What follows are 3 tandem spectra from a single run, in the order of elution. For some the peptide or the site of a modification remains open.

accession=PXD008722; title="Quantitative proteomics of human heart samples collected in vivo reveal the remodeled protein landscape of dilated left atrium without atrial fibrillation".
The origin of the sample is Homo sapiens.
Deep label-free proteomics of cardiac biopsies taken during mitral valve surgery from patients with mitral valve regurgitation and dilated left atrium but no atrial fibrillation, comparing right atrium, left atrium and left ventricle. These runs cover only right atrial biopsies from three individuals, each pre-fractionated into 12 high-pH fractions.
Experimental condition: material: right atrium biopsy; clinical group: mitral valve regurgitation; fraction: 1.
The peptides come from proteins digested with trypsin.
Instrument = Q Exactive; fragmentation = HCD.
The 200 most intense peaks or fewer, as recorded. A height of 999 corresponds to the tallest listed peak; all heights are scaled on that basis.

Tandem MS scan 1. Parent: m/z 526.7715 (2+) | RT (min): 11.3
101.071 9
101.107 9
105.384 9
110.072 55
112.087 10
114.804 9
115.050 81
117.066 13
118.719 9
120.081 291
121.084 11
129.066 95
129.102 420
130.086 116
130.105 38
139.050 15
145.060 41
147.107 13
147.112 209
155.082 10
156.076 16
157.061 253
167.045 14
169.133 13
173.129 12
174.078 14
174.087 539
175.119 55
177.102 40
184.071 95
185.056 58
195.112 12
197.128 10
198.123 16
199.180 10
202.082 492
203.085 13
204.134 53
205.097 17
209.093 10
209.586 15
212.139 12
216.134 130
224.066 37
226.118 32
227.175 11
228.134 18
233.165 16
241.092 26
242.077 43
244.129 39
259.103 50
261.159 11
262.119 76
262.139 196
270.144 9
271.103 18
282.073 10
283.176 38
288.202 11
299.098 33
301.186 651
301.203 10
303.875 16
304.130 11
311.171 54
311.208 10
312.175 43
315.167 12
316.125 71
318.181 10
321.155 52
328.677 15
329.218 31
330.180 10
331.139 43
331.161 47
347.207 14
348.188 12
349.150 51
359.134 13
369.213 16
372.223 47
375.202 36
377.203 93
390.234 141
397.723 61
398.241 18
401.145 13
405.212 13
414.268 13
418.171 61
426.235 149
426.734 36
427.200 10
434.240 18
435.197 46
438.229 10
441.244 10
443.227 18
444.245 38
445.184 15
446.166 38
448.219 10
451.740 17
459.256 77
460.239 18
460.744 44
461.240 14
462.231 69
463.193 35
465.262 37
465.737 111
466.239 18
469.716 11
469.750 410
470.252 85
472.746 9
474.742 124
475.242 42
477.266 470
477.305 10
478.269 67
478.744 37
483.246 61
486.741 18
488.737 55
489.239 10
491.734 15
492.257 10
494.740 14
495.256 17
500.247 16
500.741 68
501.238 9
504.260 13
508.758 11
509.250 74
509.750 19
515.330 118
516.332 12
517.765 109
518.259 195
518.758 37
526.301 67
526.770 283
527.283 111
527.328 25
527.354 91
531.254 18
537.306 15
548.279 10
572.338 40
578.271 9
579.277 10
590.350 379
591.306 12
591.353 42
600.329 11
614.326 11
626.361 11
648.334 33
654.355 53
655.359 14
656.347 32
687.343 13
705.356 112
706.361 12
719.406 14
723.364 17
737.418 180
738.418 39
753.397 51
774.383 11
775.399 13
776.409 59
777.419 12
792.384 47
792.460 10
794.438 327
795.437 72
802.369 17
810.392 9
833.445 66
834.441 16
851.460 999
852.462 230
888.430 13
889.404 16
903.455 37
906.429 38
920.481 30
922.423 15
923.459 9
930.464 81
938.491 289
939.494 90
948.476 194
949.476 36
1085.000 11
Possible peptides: {"NSGGFLSKDK": "firm"}
Explained peaks:
  147.112 y1
  262.139 y2
  390.234 y3
  477.266 y4
  590.350 y5
  737.418 y6
  369.213 y6^2+
  794.438 y7
  397.723 y7^2+
  851.460 y8
  426.235 y8^2+
  938.491 y9
  469.750 y9^2+
  202.082 b2
  259.103 b3
  316.125 b4
  463.193 b5
  906.429 b9
  129.102 y1-H2O
  130.086 y1-NH3
  244.129 y2-H2O
  372.223 y3-H2O
  459.256 y4-H2O
  460.239 y4-NH3
  572.338 y5-H2O
  719.406 y6-H2O
  833.445 y8-H2O
  920.481 y9-H2O
  460.744 y9-H2O^2+
  184.071 b2-H2O
  185.056 b2-NH3
  241.092 b3-H2O
  242.077 b3-NH3
  299.098 b4-NH3
  445.184 b5-H2O
  446.166 b5-NH3
  774.383 b8-NH3
  889.404 b9-NH3
  174.087 a2
  435.197 a5
  517.765 p-H2O^2+
  518.259 p-NH3^2+
  526.770 p^2+
  115.050 int GG
  117.066 int SG-CO
  145.060 int SG
  177.102 int GF-CO
  198.123 int SK-H2O
  205.097 int GF
  216.134 int SK
  233.165 int FL-CO
  261.159 int FL
  262.119 int GGF
  311.208 int LSK-H2O
  318.181 int GFL
  329.218 int LSK
  331.161 int SKD
  349.150 int SGGF
  375.202 int GGFL
  405.212 int GFLS
  444.245 int LSKD
  101.107 imm(K)
  120.081 imm(F)
  121.084 imm(F) isotope
  130.105 y1-H2O isotope
  203.085 b2 isotope
  426.734 y8^2+ isotope
  470.252 y9^2+ isotope
  478.269 y4 isotope
  518.758 p-NH3^2+ isotope
  591.353 y5 isotope
  738.418 y6 isotope
  795.437 y7 isotope
  852.462 y8 isotope
  939.494 y9 isotope

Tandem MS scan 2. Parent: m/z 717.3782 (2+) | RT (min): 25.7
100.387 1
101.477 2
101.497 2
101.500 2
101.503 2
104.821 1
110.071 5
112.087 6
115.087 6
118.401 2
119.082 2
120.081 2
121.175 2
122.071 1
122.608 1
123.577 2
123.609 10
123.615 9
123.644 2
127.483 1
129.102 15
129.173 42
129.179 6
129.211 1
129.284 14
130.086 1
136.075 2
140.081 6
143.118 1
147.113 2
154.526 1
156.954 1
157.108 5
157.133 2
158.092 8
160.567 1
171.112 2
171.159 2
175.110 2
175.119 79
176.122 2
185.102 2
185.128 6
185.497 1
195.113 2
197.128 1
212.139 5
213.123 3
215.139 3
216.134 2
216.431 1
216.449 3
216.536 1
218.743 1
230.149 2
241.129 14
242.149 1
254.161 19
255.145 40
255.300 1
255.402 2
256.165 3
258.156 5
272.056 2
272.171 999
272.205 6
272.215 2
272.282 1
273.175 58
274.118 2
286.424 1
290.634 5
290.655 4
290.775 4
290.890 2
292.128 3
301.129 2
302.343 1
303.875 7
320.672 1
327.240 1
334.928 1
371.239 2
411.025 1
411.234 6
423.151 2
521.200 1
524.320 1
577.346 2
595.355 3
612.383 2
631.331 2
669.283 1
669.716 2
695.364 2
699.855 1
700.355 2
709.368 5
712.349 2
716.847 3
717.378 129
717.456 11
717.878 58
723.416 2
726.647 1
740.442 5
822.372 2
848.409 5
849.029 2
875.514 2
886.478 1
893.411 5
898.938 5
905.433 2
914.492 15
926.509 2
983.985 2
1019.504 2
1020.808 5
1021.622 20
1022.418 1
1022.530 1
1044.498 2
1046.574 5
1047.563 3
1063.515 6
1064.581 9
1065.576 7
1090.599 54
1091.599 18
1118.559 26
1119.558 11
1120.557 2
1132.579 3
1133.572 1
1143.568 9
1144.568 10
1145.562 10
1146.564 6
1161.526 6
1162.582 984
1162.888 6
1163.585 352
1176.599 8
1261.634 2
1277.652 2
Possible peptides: {"TRIGLAQYSGDPR": "tentative"}
Explained peaks:
  175.119 y1
  272.171 y2
  822.372 y7
  893.411 y8
  1063.515 y10
  1176.599 y11
  258.156 b2
  371.239 b3
  612.383 b6
  740.442 b7
  1047.563 b10
  1162.582 b11
  157.108 y1-H2O
  158.092 y1-NH3
  254.161 y2-H2O
  255.145 y2-NH3
  241.129 b2-NH3
  411.234 b4-NH3
  524.320 b5-NH3
  595.355 b6-NH3
  723.416 b7-NH3
  886.478 b8-NH3
  1144.568 b11-H2O
  717.378 p^2+
  143.118 int IG-CO
  157.133 int LA-CO
  171.112 int IG
  185.128 int LA
  242.149 int GLA
  292.128 int QY
  423.151 int YSGD
  112.087 imm(R-NH3)
  136.075 imm(Y)
  176.122 y1 isotope
  717.878 p^2+ isotope
  1145.562 b11-H2O isotope
  1146.564 b11-H2O 2nd isotope
  1163.585 b11 isotope

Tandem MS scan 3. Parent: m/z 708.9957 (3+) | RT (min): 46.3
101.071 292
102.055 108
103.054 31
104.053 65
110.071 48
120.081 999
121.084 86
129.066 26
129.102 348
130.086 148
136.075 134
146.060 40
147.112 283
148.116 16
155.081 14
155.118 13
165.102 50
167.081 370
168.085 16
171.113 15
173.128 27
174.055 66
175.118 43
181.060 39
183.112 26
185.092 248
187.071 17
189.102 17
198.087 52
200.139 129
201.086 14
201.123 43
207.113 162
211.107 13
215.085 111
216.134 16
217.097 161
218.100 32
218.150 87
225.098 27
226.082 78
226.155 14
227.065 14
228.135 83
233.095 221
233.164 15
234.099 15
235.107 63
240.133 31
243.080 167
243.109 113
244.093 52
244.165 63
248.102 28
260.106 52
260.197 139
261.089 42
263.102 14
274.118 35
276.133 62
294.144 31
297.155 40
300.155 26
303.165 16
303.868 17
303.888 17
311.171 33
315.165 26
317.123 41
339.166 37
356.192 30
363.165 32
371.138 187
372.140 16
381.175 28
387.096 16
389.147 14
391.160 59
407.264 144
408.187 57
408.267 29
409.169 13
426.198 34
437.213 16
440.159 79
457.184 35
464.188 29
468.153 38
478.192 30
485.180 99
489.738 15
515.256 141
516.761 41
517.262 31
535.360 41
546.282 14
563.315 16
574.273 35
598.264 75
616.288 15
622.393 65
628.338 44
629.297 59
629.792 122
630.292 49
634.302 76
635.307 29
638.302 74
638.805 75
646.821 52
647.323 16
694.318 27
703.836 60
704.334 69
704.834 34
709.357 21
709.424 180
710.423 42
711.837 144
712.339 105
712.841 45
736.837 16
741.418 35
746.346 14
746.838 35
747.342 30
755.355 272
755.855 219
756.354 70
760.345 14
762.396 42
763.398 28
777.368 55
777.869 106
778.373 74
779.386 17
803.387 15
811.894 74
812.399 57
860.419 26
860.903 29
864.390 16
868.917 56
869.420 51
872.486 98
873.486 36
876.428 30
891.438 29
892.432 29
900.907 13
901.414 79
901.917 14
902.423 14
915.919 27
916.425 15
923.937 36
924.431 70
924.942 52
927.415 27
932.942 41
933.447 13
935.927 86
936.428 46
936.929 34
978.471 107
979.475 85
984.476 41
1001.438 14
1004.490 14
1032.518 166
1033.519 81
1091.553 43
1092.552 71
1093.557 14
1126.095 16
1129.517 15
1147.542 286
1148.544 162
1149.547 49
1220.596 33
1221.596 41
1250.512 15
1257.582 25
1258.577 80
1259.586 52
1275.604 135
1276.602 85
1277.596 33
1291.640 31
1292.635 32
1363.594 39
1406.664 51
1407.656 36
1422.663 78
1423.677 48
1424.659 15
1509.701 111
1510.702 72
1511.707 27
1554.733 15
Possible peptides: {"EMQNLSFQDC[+57.0215]YSSKFLK": "firm"}
Explained peaks:
  147.112 y1
  260.197 y2
  407.264 y3
  535.360 y4
  622.393 y5
  872.486 y7
  1032.518 y8
  516.761 y8^2+
  1147.542 y9
  574.273 y9^2+
  1275.604 y10
  638.302 y10^2+
  1422.663 y11
  711.837 y11^2+
  1509.701 y12
  755.355 y12^2+
  811.894 y13^2+
  868.917 y14^2+
  932.942 y15^2+
  261.089 b2
  389.147 b3
  129.102 y1-H2O
  130.086 y1-NH3
  1257.582 y10-H2O
  1258.577 y10-NH3
  629.297 y10-H2O^2+
  629.792 y10-NH3^2+
  746.346 y12-H2O^2+
  746.838 y12-NH3^2+
  803.387 y13-NH3^2+
  923.937 y15-H2O^2+
  924.431 y15-NH3^2+
  243.080 b2-H2O
  371.138 b3-H2O
  485.180 b4-H2O
  598.264 b5-H2O
  102.055 a1
  233.095 a2
  173.128 int LS-CO
  183.112 int LS-H2O
  200.139 int NL-CO
  201.123 int LS
  207.113 int SF-CO
  216.134 int SK
  217.097 int SF-H2O
  228.135 int NL
  235.107 int SF
  243.109 int QN
  244.093 int QD
  260.106 int MQ
  276.133 int FQ
  297.155 int NLS-H2O
  303.165 int SSK
  315.165 int NLS
  356.192 int QNL
  363.165 int SFQ
  391.160 int FQD
  478.192 int SFQD
  101.071 imm(Q)
  104.053 imm(M)
  120.081 imm(F)
  136.075 imm(Y)
  121.084 imm(F) isotope
  148.116 y1 isotope
  218.100 int SF-H2O isotope
  234.099 a2 isotope
  372.140 b3-H2O isotope
  408.267 y3 isotope
  517.262 y8^2+ isotope
  630.292 y10-NH3^2+ isotope
  638.805 y10^2+ isotope
  712.339 y11^2+ isotope
  712.841 y11^2+ 2nd isotope
  747.342 y12-NH3^2+ isotope
  755.855 y12^2+ isotope
  756.354 y12^2+ 2nd isotope
  812.399 y13^2+ isotope
  869.420 y14^2+ isotope
  873.486 y7 isotope
  933.447 y15^2+ isotope
  1033.519 y8 isotope
  1148.544 y9 isotope
  1149.547 y9 2nd isotope
  1259.586 y10-NH3 isotope
  1276.602 y10 isotope
  1277.596 y10 2nd isotope
  1423.677 y11 isotope
  1510.702 y12 isotope
  1511.707 y12 2nd isotope